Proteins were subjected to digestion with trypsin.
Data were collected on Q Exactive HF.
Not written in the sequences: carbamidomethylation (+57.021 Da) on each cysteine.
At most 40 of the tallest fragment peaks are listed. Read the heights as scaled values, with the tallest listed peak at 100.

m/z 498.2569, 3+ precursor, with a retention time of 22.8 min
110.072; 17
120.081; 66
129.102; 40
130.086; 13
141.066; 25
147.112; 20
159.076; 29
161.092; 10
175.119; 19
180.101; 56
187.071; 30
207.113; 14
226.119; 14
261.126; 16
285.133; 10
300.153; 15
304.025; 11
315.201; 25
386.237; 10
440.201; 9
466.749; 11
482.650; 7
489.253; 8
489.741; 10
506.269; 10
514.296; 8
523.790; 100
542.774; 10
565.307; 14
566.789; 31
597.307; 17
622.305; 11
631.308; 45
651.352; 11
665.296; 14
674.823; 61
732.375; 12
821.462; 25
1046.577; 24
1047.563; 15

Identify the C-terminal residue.
Lysine (K).

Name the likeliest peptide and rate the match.
1. GEIM(ox)PQGLHQAPAK, 0.99

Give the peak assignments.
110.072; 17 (imm(H))
120.081; 66 (?)
129.102; 40 (y1-H2O)
130.086; 13 (y1-NH3)
141.066; 25 (?)
147.112; 20 (y1)
159.076; 29 (a2)
161.092; 10 (?)
175.119; 19 (?)
180.101; 56 (?)
187.071; 30 (b2)
207.113; 14 (?)
226.119; 14 (?)
261.126; 16 (?)
285.133; 10 (?)
300.153; 15 (b3)
304.025; 11 (?)
315.201; 25 (y3)
386.237; 10 (y4)
440.201; 9 (?)
466.749; 11 (y9-NH3^2+)
482.650; 7 (?)
489.253; 8 (?)
489.741; 10 (?)
506.269; 10 (?)
514.296; 8 (y5)
523.790; 100 (y10^2+)
542.774; 10 (?)
565.307; 14 (y11-CH4SO^2+)
566.789; 31 (?)
597.307; 17 (y11^2+)
622.305; 11 (?)
631.308; 45 (?)
651.352; 11 (y6)
665.296; 14 (?)
674.823; 61 (?)
732.375; 12 (?)
821.462; 25 (y8)
1046.577; 24 (y10)
1047.563; 15 (?)

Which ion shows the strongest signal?
m/z 523.790 is y10^2+: the last 10 residues (PQGLHQAPAK), charge 2+.